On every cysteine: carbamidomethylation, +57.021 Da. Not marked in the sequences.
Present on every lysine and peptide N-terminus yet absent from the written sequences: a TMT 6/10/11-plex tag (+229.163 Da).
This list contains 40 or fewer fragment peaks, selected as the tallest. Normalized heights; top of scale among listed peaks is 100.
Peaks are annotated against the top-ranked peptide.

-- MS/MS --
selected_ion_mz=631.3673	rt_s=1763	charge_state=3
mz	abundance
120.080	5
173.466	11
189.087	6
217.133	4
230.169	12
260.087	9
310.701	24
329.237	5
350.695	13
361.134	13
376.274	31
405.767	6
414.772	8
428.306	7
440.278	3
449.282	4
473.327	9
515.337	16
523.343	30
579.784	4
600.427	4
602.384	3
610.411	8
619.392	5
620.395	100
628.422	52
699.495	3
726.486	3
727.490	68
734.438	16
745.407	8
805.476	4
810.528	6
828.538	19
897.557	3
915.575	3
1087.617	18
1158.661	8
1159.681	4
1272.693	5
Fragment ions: 376.27 y1 +K, 523.34 y2 +F, 620.40 y3 +P, 310.70 y3^2+, 734.44 y4 +N, 805.48 y5 +A, 329.24 b1 +V, 428.31 b2 +V, 515.34 b3 +S, 628.42 b4 +L, 727.49 b5 +V, 828.54 b6 +T, 915.58 b7 +S, 1087.62 b9 +GD, 1158.66 b10 +A, 1272.69 b11 +N, 602.38 y3-18, 610.41 b4-18, 810.53 b6-18, 897.56 b7-18, 600.43 a4, 699.50 a5, 189.09 TS internal, 260.09 SGD internal, 361.13 TSGD internal, 120.08 immonium F, 230.17 tag ion
Call: VVSLVTSGDANPFK - high
PTMs: only the fixed ones; Chemical formula: C80[13C]8H144N18[15N]2O25; Calculated mass: 1891.0821 Da; Intensity explained: 86%; Bonds covered: 12 of 13; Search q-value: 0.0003; Protein match: Dienelactone hydrolase domain-containing protein (CTHT_0013300, G0S1E4); Protein positions: 238-251; Observed mass: 1891.080 Da; Residues the ladder does not order: G8-D9

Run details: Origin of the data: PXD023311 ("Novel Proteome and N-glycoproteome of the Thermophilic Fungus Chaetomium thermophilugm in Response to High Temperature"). Organism(s): Thermochaetoides thermophila. Conditions of this sample: strain: CGMCC 3.17990; material: mycelium; medium: CCM medium; time: 3 days growth; temperature: 30, 50 and 55 °C mixed in one TMT set; fraction: 18. The protease used was trypsin. Instrument: Q Exactive Plus (fragmentation by HCD).